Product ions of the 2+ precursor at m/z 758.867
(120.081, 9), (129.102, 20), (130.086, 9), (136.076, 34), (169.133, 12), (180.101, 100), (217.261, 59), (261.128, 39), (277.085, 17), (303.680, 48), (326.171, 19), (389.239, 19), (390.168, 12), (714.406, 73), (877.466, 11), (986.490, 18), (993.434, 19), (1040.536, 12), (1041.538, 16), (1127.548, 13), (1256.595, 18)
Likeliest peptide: IM(+15.99)ESYYPEVLEK (secure, 99%)
Mods: oxidation on M2
Formula: C69H105N13O23S
Theoretical neutral mass: 1515.7167 Da
Bonds covered: 6 of 11
Organism: Streptococcus mutans
Stretches of unproven order: I1-M2, P7-V9, L10-K12
Peak annotations:
(120.081, 9) [n/a], (129.102, 20) [y1-H2O], (130.086, 9) [y1-NH3], (136.076, 34) [imm Y], (169.133, 12) [n/a], (180.101, 100) [n/a], (217.261, 59) [n/a], (261.128, 39) [b2], (277.085, 17) [internal M(+15.99)E], (303.680, 48) [n/a], (326.171, 19) [b3-CH4SO], (389.239, 19) [y3], (390.168, 12) [b3], (714.406, 73) [y6], (877.466, 11) [y7], (986.490, 18) [n/a], (993.434, 19) [n/a], (1040.536, 12) [y8], (1041.538, 16) [n/a], (1127.548, 13) [y9], (1256.595, 18) [y10]

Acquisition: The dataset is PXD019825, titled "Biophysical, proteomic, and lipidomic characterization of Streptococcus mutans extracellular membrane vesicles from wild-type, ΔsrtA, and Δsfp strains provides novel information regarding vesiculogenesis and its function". Sample organism: Streptococcus mutans serotype C. Experimental condition: material: cytoplasmic membrane; medium: Terleckyj defined medium; genotype: wild type. Proteolytic enzyme: trypsin. Recorded on Q Exactive HF.